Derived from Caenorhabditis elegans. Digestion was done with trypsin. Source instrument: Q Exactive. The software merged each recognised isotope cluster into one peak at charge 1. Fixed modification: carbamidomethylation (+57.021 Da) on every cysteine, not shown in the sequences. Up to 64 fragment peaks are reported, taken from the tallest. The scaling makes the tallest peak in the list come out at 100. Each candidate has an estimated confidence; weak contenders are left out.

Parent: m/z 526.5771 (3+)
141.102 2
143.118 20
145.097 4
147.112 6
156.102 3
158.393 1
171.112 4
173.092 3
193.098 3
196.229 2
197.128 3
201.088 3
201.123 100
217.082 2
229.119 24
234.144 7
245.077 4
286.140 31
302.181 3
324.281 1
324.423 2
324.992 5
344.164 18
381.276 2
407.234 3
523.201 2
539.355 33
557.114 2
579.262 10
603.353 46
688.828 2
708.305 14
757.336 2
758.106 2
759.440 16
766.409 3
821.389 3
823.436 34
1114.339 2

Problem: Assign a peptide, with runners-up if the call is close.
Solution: {"GLDEAEAALESEESK": "99%"}

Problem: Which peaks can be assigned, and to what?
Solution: y1+ = 147.11 | y2+ = 234.14 | y5+ = 579.26 | y6+ = 708.31 | y7+ = 821.39 | b2+ = 171.11 | b3+ = 286.14 | b8+ = 757.34 | y3-H2O++ = 173.09 | a2+ = 143.12

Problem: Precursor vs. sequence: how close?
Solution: The calculated m/z comes out at 526.5774, for an error of -0.6 ppm.